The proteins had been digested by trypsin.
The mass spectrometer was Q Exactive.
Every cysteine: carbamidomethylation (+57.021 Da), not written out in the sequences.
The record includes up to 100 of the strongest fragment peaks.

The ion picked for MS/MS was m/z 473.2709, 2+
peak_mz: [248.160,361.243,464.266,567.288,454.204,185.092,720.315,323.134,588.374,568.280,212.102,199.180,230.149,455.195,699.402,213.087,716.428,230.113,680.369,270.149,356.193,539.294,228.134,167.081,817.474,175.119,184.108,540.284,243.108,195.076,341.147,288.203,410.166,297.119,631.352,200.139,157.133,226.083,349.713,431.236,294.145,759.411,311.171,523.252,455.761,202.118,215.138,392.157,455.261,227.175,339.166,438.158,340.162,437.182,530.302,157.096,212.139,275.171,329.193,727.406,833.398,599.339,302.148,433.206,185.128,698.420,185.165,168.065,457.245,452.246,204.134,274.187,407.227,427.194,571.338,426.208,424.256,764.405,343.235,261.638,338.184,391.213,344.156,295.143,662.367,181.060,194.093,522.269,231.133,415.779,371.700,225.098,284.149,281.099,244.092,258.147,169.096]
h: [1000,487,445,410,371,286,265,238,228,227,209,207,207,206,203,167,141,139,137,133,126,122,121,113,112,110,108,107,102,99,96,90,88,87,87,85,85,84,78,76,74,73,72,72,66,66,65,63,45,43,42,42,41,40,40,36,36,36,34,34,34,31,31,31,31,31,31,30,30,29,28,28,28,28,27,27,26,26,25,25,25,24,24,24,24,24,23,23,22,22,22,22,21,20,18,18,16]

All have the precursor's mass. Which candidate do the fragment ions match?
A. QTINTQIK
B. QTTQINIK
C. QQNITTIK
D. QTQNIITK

Answer: D (QTQNIITK).

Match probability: 99%
What each peak is:
| m/z | ion |
|---|---|
| 199.180 | int(II-CO) |
| 200.139 | int(NI-CO) |
| 202.118 | a2 |
| 212.102 | b2-H2O |
| 213.087 | b2-NH3 |
| 215.138 | int(IT) |
| 227.175 | int(II) |
| 228.134 | int(NI) |
| 230.113 | b2 |
| 230.149 | y2-H2O |
| 231.133 | y2-NH3 |
| 243.108 | int(QN) |
| 248.160 | y2 |
| 340.162 | b3-H2O |
| 341.147 | b3-NH3 |
| 343.235 | y3-H2O |
| 344.156 | int(TQN) |
| 349.713 | y6-H2O^2 |
| 356.193 | int(QNI) |
| 361.243 | y3 |
| 454.204 | b4-H2O |
| 464.266 | precursor-H2O^2 |
| 567.288 | b5-H2O |
| 571.338 | y5-NH3 |
| 588.374 | y5 |
| 680.369 | b6-H2O |
| 698.420 | y6-H2O |
| 699.402 | y6-NH3 |
| 716.428 | y6 |
| 817.474 | y7 |
Likely co-fragmented peptide: ALQTVAQGR, charge 2, m/z 472.27; its peaks: y1 175.119, b2 185.128, y4 431.236, y5 530.302, y6 631.352, y7 759.411